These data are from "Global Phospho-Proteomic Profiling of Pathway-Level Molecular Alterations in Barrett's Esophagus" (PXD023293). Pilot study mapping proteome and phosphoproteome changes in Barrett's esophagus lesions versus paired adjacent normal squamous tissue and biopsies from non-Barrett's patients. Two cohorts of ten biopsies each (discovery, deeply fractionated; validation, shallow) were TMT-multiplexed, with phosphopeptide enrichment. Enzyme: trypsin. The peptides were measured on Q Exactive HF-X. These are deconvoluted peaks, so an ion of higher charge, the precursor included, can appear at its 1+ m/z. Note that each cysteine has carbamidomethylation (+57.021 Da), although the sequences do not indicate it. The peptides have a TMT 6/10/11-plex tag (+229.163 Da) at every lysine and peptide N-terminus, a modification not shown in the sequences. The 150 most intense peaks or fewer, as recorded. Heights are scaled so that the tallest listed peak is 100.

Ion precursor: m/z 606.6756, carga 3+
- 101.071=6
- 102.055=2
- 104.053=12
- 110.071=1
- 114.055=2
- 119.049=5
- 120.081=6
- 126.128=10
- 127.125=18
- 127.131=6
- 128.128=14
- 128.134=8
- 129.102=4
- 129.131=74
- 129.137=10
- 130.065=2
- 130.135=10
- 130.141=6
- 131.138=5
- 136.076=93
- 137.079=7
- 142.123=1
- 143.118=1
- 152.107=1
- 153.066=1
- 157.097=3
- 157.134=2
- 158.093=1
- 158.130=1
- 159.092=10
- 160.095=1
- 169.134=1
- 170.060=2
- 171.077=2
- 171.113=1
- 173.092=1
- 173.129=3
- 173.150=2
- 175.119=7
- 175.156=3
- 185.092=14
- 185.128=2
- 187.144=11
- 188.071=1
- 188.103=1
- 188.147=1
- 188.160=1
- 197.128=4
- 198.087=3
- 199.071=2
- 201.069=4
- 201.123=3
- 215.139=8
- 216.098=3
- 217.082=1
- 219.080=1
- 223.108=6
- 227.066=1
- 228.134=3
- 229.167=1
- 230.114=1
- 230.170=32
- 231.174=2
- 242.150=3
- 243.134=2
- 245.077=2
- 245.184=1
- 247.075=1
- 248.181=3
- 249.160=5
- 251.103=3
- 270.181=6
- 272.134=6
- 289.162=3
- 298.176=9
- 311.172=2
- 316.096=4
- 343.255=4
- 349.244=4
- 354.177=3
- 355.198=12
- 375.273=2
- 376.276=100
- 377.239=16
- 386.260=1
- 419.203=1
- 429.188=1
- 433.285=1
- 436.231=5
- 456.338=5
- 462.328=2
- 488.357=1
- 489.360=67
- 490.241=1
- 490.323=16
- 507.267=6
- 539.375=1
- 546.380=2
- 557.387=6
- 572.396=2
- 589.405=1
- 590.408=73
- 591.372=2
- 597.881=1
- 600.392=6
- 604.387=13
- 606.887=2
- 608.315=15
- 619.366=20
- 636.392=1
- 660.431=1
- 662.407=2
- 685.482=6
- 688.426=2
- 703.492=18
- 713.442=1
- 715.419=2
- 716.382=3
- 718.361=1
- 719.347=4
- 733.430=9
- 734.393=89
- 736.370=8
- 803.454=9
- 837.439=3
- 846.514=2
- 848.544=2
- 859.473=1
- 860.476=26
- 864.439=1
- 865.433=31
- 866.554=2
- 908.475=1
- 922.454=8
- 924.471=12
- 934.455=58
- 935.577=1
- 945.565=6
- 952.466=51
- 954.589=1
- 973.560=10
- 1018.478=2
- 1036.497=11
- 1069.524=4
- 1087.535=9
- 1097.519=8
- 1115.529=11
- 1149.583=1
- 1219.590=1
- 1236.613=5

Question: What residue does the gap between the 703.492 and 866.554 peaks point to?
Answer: Gap of 163.062 observed, consistent with residue mass 163.063 for tyrosine (Y).

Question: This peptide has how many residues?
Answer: 11 residues.

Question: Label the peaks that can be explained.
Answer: 102.055 imm. E, 104.053 imm. M, 120.081 imm. F, 126.128 reporter ion, 127.125 reporter ion, 127.131 reporter ion, 128.128 reporter ion, 128.134 reporter ion, 129.131 reporter ion, 129.137 reporter ion, 130.135 reporter ion, 130.141 reporter ion, 131.138 reporter ion, 136.076 imm. Y, 137.079 imm. Y isotope, 187.144 int(LT-CO), 188.147 int(LT-CO) isotope, 197.128 int(LT-H2O), 201.069 int(MS-H2O), 215.139 int(LT), 217.082 int(ED-CO), 219.080 int(MS), 223.108 int(SY-CO), 227.066 int(ED-H2O), 230.170 intact tag, 231.174 intact tag isotope, 243.134 int(LE), 245.077 int(ED), 245.184 y2^2+, 247.075 int(DM), 251.103 int(SY), 349.244 a1, 376.276 y1, 377.239 b1, 462.328 a2, 489.360 y2, 490.323 b2, 572.396 y3-H2O, 590.408 y3, 591.372 a3, 619.366 b3, 685.482 y4-H2O, 703.492 y4, 716.382 b4-H2O, 734.393 b4, 837.439 a5, 848.544 y5-H2O, 865.433 b5, 866.554 y5, 924.471 a6, 934.455 b6-H2O, 935.577 y6-H2O, 952.466 b6, 1087.535 a7, 1097.519 b7-H2O, 1115.529 b7

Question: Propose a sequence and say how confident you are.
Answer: FLEDMSYLTLK (99%)

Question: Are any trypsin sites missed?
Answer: Missed sites: 0.